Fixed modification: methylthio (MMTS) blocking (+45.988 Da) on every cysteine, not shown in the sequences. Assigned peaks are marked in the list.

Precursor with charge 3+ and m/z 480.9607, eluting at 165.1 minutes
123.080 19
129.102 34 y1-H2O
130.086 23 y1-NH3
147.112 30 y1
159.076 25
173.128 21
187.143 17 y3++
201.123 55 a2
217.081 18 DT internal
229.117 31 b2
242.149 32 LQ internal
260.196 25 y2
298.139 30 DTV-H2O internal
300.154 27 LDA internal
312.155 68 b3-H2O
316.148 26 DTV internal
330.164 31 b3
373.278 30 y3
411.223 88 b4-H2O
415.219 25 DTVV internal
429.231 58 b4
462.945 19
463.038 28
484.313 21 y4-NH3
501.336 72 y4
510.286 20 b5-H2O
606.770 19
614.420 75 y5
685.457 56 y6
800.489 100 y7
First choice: IDTVVLDALQLLK, 99%
Modifications: none
Protein's organism: Saccharomyces cerevisiae
Precursor neutral mass: 1439.860 Da
Order not shown by the fragments: I1-D2, V5-L6

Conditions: Source species: Saccharomyces cerevisiae. Recorded for this sample: material: whole cell lysate, affinity pulldown eluate; medium: YPD; time: mid-exponential phase. The protein sample was treated with trypsin for digestion. Mass spectrometer: Q Exactive.